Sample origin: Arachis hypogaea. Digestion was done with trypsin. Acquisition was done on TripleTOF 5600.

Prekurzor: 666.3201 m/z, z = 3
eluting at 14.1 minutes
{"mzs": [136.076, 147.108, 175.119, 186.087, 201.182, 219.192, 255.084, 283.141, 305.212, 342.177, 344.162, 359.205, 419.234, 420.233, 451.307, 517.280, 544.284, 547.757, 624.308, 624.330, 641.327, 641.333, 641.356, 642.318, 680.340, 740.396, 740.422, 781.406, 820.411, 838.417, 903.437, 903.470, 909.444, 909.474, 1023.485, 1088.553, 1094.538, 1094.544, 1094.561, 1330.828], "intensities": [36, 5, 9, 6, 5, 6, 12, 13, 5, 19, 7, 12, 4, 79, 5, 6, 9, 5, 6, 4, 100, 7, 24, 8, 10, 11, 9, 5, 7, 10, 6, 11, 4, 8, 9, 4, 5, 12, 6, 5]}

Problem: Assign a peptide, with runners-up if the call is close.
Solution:
1. (itraq8)-DPYTGANAYVPGQPSR: very strong, 99%

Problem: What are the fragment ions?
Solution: 420.233: b1; 136.076: immonium Y; 342.177: y3-NH3; 283.141: int PGQ; 1094.544: b8; 359.205: y3; 740.396: y7; 903.470: y8; 680.340: b3; 838.417: b5; 1023.485: b7; 544.284: y5; 175.119: y1; 909.474: b6; 344.162: int TGAN; 820.411: b5-H2O; 641.333: y6; 517.280: b2; 624.308: y6-NH3; 186.087: int AN; 305.212: intact tag; 781.406: b4; 1088.553: y10

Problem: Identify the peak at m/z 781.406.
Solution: The annotation at m/z 781.406 is b4, which stands for the first 4 residues (DPYT), charge 1+.

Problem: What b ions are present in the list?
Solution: b1, b2, b3, b4, b5, b6, b7 and b8.

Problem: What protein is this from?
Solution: Phospholipase A-2-activating protein (Ahy_B03g068150, A0A445A8S8), residues 545 to 560.